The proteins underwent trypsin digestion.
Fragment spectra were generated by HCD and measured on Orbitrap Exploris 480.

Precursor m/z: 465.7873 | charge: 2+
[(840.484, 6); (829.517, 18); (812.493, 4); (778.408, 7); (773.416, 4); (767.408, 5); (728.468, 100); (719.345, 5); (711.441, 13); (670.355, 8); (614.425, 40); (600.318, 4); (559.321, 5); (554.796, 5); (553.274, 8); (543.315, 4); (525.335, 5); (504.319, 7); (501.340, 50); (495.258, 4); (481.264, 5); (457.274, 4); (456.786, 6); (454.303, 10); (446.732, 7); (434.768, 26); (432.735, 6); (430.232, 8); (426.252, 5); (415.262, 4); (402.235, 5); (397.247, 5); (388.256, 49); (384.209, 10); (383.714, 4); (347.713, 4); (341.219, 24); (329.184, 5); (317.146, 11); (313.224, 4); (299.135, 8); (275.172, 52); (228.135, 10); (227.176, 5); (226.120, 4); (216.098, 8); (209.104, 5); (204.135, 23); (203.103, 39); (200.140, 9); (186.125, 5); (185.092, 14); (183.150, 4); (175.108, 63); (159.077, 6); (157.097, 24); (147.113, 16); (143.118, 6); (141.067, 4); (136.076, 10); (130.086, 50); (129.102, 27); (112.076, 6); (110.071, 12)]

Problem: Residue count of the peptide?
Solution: The peptide has 9 residues.

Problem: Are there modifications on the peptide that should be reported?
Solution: Negative.

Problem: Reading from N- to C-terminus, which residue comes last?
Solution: Lysine [K].

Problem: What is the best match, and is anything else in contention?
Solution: TTNLLIAGK
Estimated probability: 99%

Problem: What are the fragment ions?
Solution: y1 +K = 147.113 | y2 +G = 204.135 | y3 +A = 275.172 | y4 +I = 388.256 | y5 +L = 501.340 | y6 +L = 614.425 | y7 +N = 728.468 | y8 +T = 829.517 | y8(2+) = 415.262 | b2 +TT = 203.103 | b3 +N = 317.146 | b4 +L = 430.232 | b5 +L = 543.315 | y1-H2O = 129.102 | y1-NH3 = 130.086 | y2-H2O = 186.125 | y7-NH3 = 711.441 | y8-NH3 = 812.493 | b2-H2O = 185.092 | b3-H2O = 299.135 | a2 = 175.108 | a4 = 402.235 | parent-NH3(2+) = 457.274 | internal-NL-CO = 200.140 | internal-TN = 216.098 | internal-LL = 227.176 | internal-NL = 228.135 | internal-TNL = 329.184 | internal-NLL = 341.219 | internal-NLLI = 454.303

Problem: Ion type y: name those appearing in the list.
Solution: y1, y2, y3, y4, y5, y6, y7 and y8.

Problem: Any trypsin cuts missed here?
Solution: No.